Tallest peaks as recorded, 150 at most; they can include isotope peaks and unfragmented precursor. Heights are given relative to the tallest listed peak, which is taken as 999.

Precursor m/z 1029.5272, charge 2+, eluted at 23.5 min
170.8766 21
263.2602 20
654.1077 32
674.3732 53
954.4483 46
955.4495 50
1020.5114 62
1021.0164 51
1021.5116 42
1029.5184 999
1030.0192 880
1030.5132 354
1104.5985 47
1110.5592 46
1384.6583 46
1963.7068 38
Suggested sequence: VC(+57.02)AGRPTPDSQSKPSETLK
Confidence: about even
Assignments:
  1029.52 parent^2
  1030.02 parent^2 iso1
  1030.51 parent^2 iso2
  1020.51 parent-18^2
  674.37 y6
  1021.02 parent-18^2 iso1
  955.45 b9 iso1
  1104.60 y10
  954.45 b9
  1384.66 b13
  1021.51 parent-18^2 iso2

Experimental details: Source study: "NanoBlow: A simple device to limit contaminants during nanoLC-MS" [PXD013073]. The sample was sourced from Mus musculus. Whole mouse brain lysed in SDC, reduced/alkylated, trypsin digested, HLB-SPE cleanup; Easy-nLC 1000 with 7 cm C18-AQ column, 12 or 120 min gradients, Q Exactive positive mode, top-15 DDA HCD. Recorded for this sample: material: brain tryptic digest; dose: 100 ng peptide injected. The proteins were cleaved with trypsin. Recorded with HCD fragmentation (instrument: Q Exactive).